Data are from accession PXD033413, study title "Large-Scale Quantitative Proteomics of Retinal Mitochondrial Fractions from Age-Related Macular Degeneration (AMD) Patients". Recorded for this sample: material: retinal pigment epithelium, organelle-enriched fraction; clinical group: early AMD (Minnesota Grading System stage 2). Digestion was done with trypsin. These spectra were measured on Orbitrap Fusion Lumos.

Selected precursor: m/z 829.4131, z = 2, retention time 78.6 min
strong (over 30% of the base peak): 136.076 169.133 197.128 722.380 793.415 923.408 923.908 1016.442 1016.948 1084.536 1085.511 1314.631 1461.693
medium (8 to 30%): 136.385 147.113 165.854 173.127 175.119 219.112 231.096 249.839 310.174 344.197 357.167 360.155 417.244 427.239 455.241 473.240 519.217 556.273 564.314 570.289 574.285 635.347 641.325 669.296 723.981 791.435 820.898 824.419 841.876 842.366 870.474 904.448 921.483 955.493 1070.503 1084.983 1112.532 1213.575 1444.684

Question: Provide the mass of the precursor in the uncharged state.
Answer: Taking the proton mass 1.00728 off the m/z and then multiplying by 2 gives 1656.812 Da.

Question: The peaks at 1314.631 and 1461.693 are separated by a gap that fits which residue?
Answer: gap=147.062; residue=phenylalanine (F); residue mass=147.068

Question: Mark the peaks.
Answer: 136.08 immonium Y, 147.11 y1, 169.13 a2, 197.13 b2, 219.11 int. AF, 231.10 int. TE, 344.20 b3, 417.24 y4, 427.24 b4-H2O, 556.27 b5-H2O, 564.31 y5, 574.29 b5, 635.35 y6, 722.38 y7, 793.42 y8, 820.90 precursor-NH3(2+), 904.45 y9-NH3, 921.48 y9, 1084.54 y10, 1213.58 y11, 1314.63 y12, 1444.68 y13-NH3, 1461.69 y13

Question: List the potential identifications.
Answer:
#1 PVFTEYQASAFGNVK (prob. 0.99)

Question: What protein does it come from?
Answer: Rho-related BTB domain-containing protein 3 (RHOBTB3, O94955), residues 53 to 67.

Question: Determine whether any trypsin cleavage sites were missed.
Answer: Missed cleavages: none.